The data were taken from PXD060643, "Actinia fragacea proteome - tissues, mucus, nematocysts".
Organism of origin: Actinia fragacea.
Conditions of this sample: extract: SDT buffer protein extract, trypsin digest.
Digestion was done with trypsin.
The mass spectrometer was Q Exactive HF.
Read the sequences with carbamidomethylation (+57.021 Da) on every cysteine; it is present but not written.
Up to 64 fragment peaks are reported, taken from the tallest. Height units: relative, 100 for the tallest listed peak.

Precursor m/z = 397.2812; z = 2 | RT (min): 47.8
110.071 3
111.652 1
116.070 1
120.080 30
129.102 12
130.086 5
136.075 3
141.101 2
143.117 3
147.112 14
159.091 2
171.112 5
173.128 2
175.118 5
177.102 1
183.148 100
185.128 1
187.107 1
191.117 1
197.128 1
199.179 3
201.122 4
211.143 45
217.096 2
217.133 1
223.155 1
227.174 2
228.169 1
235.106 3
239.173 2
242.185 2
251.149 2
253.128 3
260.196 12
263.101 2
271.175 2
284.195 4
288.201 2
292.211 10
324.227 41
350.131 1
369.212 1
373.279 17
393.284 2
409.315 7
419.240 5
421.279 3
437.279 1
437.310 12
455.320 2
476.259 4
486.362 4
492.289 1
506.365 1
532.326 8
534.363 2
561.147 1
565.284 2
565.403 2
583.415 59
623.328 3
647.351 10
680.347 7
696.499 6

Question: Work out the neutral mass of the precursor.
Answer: 792.548 Da, where the mass equals 2 times (m/z − 1.00728).

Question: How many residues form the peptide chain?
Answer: The peptide has 7 residues.

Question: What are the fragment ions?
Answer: a2 183.148, y5 583.415, b2 211.143, int. LPI 324.227, y3 373.279, y1 147.112, y2 260.196, int. LPIL 437.310, y1-H2O 129.102, y5^2 292.211, y6 696.499, y1-NH3 130.086, y4 486.362, int. IL-CO 199.179, b4 421.279, y2-H2O 242.185, int. IL 227.174, a4 393.284, b5 534.363, a5 506.365

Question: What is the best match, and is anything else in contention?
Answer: PLPILLK
Confidence: strong
Next best: none